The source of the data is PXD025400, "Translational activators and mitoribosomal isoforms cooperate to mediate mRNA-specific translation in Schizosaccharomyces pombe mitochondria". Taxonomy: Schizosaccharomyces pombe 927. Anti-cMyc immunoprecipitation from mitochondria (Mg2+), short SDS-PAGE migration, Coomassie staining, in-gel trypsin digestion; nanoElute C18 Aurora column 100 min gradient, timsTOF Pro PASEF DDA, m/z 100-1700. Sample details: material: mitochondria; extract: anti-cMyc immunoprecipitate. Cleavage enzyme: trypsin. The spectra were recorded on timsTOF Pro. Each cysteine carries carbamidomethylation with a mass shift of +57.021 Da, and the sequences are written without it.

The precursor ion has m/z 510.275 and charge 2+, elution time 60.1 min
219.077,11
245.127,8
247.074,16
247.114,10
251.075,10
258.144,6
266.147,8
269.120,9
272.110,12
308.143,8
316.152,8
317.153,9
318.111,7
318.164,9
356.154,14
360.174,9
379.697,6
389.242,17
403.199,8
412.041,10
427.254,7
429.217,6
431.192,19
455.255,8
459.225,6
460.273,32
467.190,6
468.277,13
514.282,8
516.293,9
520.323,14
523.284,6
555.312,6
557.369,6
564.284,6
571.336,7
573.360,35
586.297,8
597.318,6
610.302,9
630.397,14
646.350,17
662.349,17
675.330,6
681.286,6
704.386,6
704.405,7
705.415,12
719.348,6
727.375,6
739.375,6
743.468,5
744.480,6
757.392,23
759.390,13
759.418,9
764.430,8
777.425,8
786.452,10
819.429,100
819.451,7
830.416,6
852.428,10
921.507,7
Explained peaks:
y7: 819.429
y5: 573.360
y4: 460.273
y3: 389.242
b3: 316.152
y6: 704.405
int. IALE: 427.254
y2-H2O: 258.144
int. VDMI: 459.225
Likeliest peptide: TVDMIALEK
Est. probability: 0.99
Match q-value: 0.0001; From protein: Protein arginine N-methyltransferase skb1 (skb1, P78963); Location: 352-360; Precursor neutral mass: 1018.535 Da